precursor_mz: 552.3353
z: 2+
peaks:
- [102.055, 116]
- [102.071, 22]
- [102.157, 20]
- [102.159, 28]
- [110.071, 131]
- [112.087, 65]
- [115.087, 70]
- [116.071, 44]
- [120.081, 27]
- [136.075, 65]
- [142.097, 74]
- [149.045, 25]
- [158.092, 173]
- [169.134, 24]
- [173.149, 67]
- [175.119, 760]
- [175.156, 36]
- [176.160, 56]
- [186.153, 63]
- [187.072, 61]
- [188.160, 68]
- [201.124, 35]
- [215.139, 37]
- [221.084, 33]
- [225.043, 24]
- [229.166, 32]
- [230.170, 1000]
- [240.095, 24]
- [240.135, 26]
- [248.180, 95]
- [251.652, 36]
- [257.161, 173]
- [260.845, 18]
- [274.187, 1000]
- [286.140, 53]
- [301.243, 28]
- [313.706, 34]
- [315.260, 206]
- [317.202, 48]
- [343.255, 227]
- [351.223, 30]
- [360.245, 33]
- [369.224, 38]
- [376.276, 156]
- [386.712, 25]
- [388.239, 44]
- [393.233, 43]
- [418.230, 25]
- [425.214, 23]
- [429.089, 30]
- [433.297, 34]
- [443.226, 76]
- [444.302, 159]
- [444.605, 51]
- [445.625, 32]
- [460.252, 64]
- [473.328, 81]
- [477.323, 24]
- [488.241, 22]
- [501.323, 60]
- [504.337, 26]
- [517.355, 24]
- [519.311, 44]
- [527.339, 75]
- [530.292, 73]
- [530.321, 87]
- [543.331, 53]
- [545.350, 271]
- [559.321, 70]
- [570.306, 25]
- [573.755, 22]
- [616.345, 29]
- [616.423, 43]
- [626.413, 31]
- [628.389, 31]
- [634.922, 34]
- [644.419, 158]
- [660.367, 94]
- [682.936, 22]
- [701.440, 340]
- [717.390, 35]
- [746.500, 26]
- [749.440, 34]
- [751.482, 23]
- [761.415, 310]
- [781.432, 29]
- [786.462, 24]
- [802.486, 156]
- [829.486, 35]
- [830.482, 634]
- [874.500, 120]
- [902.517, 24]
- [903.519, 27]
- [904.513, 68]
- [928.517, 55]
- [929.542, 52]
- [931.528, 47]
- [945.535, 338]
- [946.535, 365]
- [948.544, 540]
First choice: [TMT6plex]-LTTVGEVR (0.99)
PTMs: a TMT 6/10/11-plex tag on the N-terminus
Monoisotopic mass: 1102.6549 Da
Explained intensity: 61%
Cleavages seen: 7 of 7
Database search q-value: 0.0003
From protein: A-kinase anchor protein SPHKAP (Sphkap, P0C6C0)
Protein's organism: Rattus norvegicus
Measured neutral mass: 1102.656 Da
Order taken from the database: none
Explained peaks:
imm E	102.055
imm R-NH3	112.087
y1-NH3	158.092
y1	175.119
int GE	187.072
int TV	201.124
tag ion	230.170
y2-NH3	257.161
y2	274.187
int VGE	286.140
a1	315.260
b1	343.255
y4-NH3	443.226
b2	444.302
y4	460.252
a3	517.355
b3-H2O	527.339
precursor-H2O²⁺	543.331
b3	545.350
y5	559.321
a4	616.423
b4-H2O	626.413
b4	644.419
y6	660.367
b5	701.440
y7	761.415
a6	802.486
b6	830.482
b7	929.542

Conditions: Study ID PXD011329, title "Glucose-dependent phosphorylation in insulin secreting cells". Source organism: Rattus norvegicus. RIPA lysis, TCEP reduction, iodoacetamide alkylation, methanol/chloroform precipitation, trypsin/LysC digestion, TMT10plex labelling and pooling, TiO2 phosphopeptide enrichment; nano RP-LC MS/MS on an LTQ Orbitrap Elite with C18 PepMap columns. Proteolysis: trypsin. The mass spectrometer was LTQ Orbitrap Elite.